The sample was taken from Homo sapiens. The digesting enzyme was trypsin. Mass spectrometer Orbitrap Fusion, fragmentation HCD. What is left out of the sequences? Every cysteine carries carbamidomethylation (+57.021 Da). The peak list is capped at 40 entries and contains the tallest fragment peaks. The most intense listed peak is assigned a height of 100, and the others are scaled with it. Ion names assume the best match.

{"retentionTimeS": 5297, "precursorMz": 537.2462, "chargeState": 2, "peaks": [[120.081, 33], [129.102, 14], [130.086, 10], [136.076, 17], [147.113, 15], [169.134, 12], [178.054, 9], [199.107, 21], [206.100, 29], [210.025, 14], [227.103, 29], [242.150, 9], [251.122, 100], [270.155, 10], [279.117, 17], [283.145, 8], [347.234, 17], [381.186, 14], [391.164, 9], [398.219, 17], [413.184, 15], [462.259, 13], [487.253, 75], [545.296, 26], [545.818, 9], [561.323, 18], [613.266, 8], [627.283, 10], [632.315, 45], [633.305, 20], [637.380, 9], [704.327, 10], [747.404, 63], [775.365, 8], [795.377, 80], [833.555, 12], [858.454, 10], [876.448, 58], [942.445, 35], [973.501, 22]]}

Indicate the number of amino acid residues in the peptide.
It contains 8 residues.

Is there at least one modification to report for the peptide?
Yes. Modification entry: a heavy SILAC label on K8.

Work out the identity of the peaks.
251.122	a2
795.377	y6
632.315	y5
942.445	y7
120.081	Imm-F
136.076	Imm-Y
279.117	b2
381.186	y3-17
270.155	y2
391.164	int. FQD

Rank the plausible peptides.
MFYSFQDK[Label:13C(6)15N(2)] 0.99

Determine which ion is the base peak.
It is a2 at m/z 251.122: the first 2 residues (MF), charge 1+, minus CO.